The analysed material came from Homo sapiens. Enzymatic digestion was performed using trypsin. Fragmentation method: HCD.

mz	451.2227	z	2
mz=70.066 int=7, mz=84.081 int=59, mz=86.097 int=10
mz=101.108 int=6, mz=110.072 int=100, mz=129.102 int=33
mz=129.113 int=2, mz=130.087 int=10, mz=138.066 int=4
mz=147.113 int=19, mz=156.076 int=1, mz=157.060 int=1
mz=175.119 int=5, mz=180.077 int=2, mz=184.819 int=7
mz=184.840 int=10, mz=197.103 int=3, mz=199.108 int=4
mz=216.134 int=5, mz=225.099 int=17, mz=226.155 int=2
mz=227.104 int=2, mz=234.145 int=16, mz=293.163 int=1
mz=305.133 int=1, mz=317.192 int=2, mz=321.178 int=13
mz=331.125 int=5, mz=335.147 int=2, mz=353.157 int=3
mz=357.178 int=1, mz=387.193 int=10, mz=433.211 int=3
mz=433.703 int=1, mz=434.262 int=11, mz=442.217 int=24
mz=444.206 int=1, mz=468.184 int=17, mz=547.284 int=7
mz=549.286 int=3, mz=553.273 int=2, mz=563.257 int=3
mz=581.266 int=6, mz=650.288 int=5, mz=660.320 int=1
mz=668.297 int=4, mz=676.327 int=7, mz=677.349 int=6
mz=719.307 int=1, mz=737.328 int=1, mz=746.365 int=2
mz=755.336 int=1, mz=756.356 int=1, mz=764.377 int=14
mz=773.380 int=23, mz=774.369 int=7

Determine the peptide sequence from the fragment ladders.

Converting the precursor at m/z 451.2227 (2+) to neutral mass gives 900.431 Da.

y series, read from the C-terminus, starting from water plus a proton (19.018):
y1 147.113: +128.095 = K
y2 234.145: +87.032 = S
y3 321.178: +87.033 = S
y4 434.262: +113.084 = L/I
y5 549.286: +115.024 = D
y6 677.349: +128.063 = Q
y7 764.377: +87.028 = S
Intact peptide (MH+) less the final y ion: 137.06 = H

Reading from the N-terminal end, the b series starts at a proton (1.007):
b2 225.099: +224.092 = possibly H + S (order not shown)
b3 353.157: +128.058 = Q
b4 468.184: +115.027 = D
b5 581.266: +113.082 = L/I
b6 668.297: +87.031 = S
b7 755.336: +87.039 = S
The whole peptide (MH+ - H2O) lies 128.09 above the last b ion, matching K

The spectrum matches HSQDLSSK, whose calculated mass is 900.430 Da. The masses do not tell L from I, so that choice is not read from the ladders.

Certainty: 99%
Assignments:
* 110.072 = Imm-H
* 84.081 = Imm-K-NH3
* 129.102 = y1-H2O
* 442.217 = prec-H2O++
* 147.113 = y1
* 225.099 = b2
* 468.184 = b4
* 234.145 = y2
* 764.377 = y7
* 321.178 = y3
* 434.262 = y4
* 86.097 = Imm-L/I
* 130.087 = y1-NH3
* 101.108 = Imm-K
* 677.349 = y6
* 581.266 = b5
* 331.125 = int. SQD
* 650.288 = b6-H2O
* 216.134 = y2-H2O
* 668.297 = b6
* 353.157 = b3
* 549.286 = y5
* 197.103 = a2
* 563.257 = b5-H2O
* 335.147 = b3-H2O
* 553.273 = a5
* 746.365 = y7-H2O
* 755.336 = b7
* 737.328 = b7-H2O
* 660.320 = y6-NH3
* 357.178 = int. QDL